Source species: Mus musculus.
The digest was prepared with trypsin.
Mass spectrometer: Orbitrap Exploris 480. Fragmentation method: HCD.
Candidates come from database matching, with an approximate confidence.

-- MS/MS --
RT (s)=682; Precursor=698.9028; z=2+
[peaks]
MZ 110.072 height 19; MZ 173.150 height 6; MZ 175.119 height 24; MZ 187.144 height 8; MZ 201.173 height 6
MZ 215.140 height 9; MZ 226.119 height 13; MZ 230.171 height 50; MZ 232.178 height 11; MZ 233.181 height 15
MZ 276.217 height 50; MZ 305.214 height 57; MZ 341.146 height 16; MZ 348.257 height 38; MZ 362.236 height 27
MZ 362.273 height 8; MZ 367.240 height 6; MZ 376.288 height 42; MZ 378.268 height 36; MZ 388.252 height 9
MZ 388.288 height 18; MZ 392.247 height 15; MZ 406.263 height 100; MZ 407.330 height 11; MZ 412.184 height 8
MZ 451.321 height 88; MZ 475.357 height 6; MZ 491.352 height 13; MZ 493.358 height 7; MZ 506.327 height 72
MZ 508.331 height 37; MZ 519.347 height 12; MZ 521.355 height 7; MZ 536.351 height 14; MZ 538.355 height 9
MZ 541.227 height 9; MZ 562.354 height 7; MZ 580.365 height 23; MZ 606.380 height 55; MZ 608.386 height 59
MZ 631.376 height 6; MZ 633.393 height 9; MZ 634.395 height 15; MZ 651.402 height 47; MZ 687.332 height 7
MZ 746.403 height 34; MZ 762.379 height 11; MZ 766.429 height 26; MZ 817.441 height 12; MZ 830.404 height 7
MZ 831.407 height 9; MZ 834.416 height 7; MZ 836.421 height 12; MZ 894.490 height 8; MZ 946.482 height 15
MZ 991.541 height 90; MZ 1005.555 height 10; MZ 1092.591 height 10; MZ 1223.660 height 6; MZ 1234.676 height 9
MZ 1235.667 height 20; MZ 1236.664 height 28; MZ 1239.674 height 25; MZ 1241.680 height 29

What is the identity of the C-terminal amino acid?
K, lysine.

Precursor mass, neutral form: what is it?
The neutral mass is 1395.791 Da, from (m/z − 1.00728) × 2.

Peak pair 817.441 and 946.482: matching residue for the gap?
A residue mass of 129.043, that of glutamate (E), matches the observed gap of 129.041.

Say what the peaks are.
intact tag 305.21
int(PQD) 341.15
a1 378.27
b1 406.26
int(PQDA) 412.18
y1 451.32
int(PQDAE) 541.23
y2-H2O 562.35
y2 580.37
b3 631.38
y3-H2O 633.39
y3 651.40
b4 746.40
y4 766.43
b5 817.44
y5 894.49
b6 946.48
y6 991.54

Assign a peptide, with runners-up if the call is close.
(+304.21)-TPQDAEK(+304.21)
Reliability: very high, 99%

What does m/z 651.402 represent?
The peak at m/z 651.402 belongs to y3, i.e. the last 3 residues (AEK), charge 1+.

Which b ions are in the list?
b1, b3, b4, b5 and b6.